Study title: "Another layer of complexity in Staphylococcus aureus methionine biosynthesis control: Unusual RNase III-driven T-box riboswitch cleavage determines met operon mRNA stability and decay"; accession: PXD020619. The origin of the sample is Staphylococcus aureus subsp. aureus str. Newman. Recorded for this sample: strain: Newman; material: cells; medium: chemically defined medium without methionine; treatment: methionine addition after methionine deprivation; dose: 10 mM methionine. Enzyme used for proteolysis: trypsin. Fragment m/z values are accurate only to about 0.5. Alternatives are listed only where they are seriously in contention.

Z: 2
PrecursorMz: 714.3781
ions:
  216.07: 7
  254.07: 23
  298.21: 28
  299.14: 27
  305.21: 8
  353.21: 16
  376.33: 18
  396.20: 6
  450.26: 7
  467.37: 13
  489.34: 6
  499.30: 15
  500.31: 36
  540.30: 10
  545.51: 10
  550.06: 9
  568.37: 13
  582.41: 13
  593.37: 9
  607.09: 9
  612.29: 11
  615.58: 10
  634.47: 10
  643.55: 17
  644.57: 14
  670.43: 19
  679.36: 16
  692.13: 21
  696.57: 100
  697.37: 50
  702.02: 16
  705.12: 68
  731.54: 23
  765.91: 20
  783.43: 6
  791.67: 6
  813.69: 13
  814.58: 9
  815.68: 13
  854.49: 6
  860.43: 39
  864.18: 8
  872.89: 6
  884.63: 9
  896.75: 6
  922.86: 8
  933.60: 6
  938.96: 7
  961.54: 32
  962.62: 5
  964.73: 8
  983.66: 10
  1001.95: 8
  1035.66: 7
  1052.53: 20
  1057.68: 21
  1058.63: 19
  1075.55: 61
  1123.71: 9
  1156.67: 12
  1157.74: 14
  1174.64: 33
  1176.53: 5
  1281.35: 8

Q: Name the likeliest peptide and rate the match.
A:
1. (+26.02)-INVNTENQIASAK	0.85
2. anything else	0.15

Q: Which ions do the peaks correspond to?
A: 254.07 (b2); 305.21 (y3); 353.21 (b3); 376.33 (y4); 450.26 (b4-NH3); 467.37 (b4); 489.34 (y5); 540.30 (a5); 568.37 (b5); 679.36 (b6-H2O); 705.12 (prec-H2O²⁺); 731.54 (y7); 783.43 (a7); 860.43 (y8); 961.54 (y9); 962.62 (y9 iso1); 1035.66 (b9-NH3); 1052.53 (b9); 1075.55 (y10); 1123.71 (b10); 1156.67 (y11-H2O); 1174.64 (y11)